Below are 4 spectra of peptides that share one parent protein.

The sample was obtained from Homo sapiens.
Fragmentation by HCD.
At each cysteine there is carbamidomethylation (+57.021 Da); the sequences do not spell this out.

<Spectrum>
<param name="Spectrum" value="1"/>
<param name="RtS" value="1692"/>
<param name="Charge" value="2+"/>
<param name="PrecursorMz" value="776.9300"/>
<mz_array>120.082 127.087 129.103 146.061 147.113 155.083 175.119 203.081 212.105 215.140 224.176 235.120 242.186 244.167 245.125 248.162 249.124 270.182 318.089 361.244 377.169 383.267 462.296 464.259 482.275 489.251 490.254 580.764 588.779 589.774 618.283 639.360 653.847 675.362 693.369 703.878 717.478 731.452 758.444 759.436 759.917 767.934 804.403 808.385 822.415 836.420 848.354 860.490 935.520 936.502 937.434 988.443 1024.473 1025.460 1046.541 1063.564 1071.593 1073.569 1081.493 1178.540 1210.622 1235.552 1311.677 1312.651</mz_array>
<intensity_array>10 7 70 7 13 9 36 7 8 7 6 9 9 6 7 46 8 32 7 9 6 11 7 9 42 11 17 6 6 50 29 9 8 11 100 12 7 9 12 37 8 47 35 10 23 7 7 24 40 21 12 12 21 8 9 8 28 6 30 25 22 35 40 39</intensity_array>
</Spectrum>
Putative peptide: KLTFQLEPNPHTK (confident)
Fragment ions: [(147.113, "y1"), (248.162, "y2"), (482.275, "y4"), (693.369, "y6"), (822.415, "y7"), (1063.564, "y9"), (1210.622, "y10"), (1311.677, "y11"), (242.186, "b2"), (731.452, "b6"), (860.490, "b7"), (1071.593, "b9"), (703.878, "b12^2+"), (129.103, "y1-H2O"), (464.259, "y4-H2O"), (675.362, "y6-H2O"), (804.403, "y7-H2O"), (1046.541, "y9-NH3"), (224.176, "b2-H2O"), (767.934, "precursor-H2O^2+"), (212.105, "int(PN)"), (215.140, "int(LT)"), (235.120, "int(PH)"), (249.124, "int(TF)"), (120.082, "imm(F)")]

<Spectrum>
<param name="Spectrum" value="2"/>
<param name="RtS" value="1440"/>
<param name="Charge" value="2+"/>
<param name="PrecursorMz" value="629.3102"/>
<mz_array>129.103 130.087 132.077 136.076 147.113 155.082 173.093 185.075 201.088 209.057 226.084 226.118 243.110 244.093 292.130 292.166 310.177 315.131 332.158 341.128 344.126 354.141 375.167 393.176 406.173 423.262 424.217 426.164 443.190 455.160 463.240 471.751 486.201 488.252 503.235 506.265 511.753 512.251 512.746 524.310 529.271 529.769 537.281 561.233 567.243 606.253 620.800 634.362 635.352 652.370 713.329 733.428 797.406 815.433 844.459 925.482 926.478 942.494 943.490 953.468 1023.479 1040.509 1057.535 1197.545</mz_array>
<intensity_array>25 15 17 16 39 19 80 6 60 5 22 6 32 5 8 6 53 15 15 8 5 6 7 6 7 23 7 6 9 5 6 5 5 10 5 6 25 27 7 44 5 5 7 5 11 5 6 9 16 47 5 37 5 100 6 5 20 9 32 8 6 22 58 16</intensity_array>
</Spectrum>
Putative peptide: AENQYQTLYK (confident)
Fragment ions: [(147.113, "y1"), (310.177, "y2"), (423.262, "y3"), (524.310, "y4"), (652.370, "y5"), (815.433, "y6"), (943.490, "y7"), (1057.535, "y8"), (529.271, "y8^2+"), (201.088, "b2"), (315.131, "b3"), (443.190, "b4"), (606.253, "b5"), (129.103, "y1-H2O"), (130.087, "y1-NH3"), (292.166, "y2-H2O"), (634.362, "y5-H2O"), (925.482, "y7-H2O"), (463.240, "y7-H2O^2+"), (1040.509, "y8-NH3"), (426.164, "b4-NH3"), (173.093, "a2"), (620.800, "precursor-NH3^2+"), (226.084, "int(EN-H2O)"), (243.110, "int(NQ)"), (244.093, "int(EN)"), (292.130, "int(QY)"), (375.167, "int(YQT-H2O)"), (393.176, "int(YQT)"), (406.173, "int(NQY)"), (506.265, "int(YQTL)"), (136.076, "imm(Y)"), (529.769, "y8^2+ isotope")]

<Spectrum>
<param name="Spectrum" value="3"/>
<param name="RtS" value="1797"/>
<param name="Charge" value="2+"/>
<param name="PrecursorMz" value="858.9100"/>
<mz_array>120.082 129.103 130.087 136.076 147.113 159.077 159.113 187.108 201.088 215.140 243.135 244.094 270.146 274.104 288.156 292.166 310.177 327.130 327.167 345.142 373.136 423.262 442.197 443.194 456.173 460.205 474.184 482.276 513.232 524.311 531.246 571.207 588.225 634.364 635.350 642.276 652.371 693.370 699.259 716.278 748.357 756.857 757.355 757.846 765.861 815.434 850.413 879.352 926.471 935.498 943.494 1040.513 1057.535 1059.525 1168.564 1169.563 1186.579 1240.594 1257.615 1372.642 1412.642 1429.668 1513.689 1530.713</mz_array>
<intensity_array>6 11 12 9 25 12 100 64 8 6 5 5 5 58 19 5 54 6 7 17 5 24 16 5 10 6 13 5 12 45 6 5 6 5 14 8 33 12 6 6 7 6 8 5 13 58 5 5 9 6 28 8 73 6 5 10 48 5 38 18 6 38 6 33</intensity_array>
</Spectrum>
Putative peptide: SVTGDAENQYQTLYK (confident)
Fragment ions: [(147.113, "y1"), (310.177, "y2"), (423.262, "y3"), (524.311, "y4"), (652.371, "y5"), (815.434, "y6"), (943.494, "y7"), (1057.535, "y8"), (1186.579, "y9"), (1257.615, "y10"), (1372.642, "y11"), (1429.668, "y12"), (1530.713, "y13"), (765.861, "y13^2+"), (187.108, "b2"), (288.156, "b3"), (460.205, "b5"), (531.246, "b6"), (129.103, "y1-H2O"), (130.087, "y1-NH3"), (292.166, "y2-H2O"), (634.364, "y5-H2O"), (926.471, "y7-NH3"), (1040.513, "y8-NH3"), (1168.564, "y9-H2O"), (1169.563, "y9-NH3"), (1240.594, "y10-NH3"), (1412.642, "y12-NH3"), (1513.689, "y13-NH3"), (756.857, "y13-H2O^2+"), (270.146, "b3-H2O"), (327.167, "b4-H2O"), (442.197, "b5-H2O"), (513.232, "b6-H2O"), (642.276, "b7-H2O"), (159.113, "a2"), (159.077, "int(TG)"), (201.088, "int(AE)"), (215.140, "int(TL)"), (244.094, "int(EN)"), (274.104, "int(TGD)"), (345.142, "int(TGDA)"), (373.136, "int(GDAE)"), (443.194, "int(AENQ)"), (136.076, "imm(Y)"), (757.355, "y13-H2O^2+ isotope")]

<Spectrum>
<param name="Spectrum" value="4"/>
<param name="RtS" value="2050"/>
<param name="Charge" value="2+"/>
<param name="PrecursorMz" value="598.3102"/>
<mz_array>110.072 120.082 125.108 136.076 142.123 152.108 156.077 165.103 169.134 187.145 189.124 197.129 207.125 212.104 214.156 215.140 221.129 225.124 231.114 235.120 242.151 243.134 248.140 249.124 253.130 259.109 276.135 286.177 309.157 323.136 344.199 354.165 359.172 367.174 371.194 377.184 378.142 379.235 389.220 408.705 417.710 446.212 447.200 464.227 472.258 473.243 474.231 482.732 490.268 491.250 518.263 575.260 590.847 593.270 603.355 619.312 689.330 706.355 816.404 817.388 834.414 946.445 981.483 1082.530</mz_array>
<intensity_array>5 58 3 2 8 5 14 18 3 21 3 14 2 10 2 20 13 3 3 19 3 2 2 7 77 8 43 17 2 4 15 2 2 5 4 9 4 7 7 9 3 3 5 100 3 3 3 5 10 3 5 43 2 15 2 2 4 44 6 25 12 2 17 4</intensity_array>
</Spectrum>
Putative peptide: LTFQLEPNPH (confident)
Fragment ions: [(156.077, "y1"), (253.130, "y2"), (367.174, "y3"), (464.227, "y4"), (593.270, "y5"), (706.355, "y6"), (834.414, "y7"), (417.710, "y7^2+"), (981.483, "y8"), (491.250, "y8^2+"), (1082.530, "y9"), (215.140, "b2"), (490.268, "b4"), (603.355, "b5"), (235.120, "y2-H2O"), (447.200, "y4-NH3"), (575.260, "y5-H2O"), (689.330, "y6-NH3"), (816.404, "y7-H2O"), (817.388, "y7-NH3"), (408.705, "y7-H2O^2+"), (482.732, "y8-NH3^2+"), (197.129, "b2-H2O"), (344.199, "b3-H2O"), (472.258, "b4-H2O"), (473.243, "b4-NH3"), (187.145, "a2"), (212.104, "int(PN)"), (214.156, "int(QL-CO)"), (221.129, "int(TF-CO)"), (225.124, "int(LE-H2O)"), (231.114, "int(TF-H2O)"), (242.151, "int(QL)"), (243.134, "int(LE)"), (248.140, "int(FQ-CO)"), (249.124, "int(TF)"), (276.135, "int(FQ)"), (309.157, "int(PNP)"), (359.172, "int(TFQ-H2O)"), (371.194, "int(QLE)"), (377.184, "int(TFQ)"), (389.220, "int(FQL)"), (518.263, "int(FQLE)"), (110.072, "imm(H)"), (120.082, "imm(F)")]

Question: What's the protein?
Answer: Receptor tyrosine-protein kinase erbB-3 (ERBB3, P21860).

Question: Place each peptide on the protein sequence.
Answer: SVTGDAENQYQTLYK (37-51), AENQYQTLYK (42-51), KLTFQLEPNPHTK (267-279), LTFQLEPNPH (268-277).

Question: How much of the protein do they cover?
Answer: Coverage by residue: 28 of 1342 (2%).